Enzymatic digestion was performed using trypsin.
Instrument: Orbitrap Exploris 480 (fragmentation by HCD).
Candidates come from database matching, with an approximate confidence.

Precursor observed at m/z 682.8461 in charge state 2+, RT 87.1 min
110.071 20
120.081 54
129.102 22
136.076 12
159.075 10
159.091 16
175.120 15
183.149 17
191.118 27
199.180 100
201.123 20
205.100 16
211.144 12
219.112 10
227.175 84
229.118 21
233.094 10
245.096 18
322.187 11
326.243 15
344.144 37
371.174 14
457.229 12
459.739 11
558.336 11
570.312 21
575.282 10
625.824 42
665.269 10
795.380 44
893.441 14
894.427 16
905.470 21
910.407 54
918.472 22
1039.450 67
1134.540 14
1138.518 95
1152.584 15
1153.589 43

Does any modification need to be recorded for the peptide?
Yes, the peptide carries carbamidomethylation on C9.

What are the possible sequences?
#1 LIVEDIPSC(+57.02)YR | 99%

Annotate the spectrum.
a(2) = 199.180, y(9) = 1138.518, b(2) = 227.175, y(8) = 1039.450, y(7) = 910.407, y(6) = 795.380, int VED = 344.144, b(5) = 570.312, int VE = 229.118, int VE-CO = 201.123, int IP-CO = 183.149, y(1) = 175.120, b(3) = 326.243, int IP = 211.144, Imm-Y = 136.076, int IVED = 457.229, y(5)-NH3 = 665.269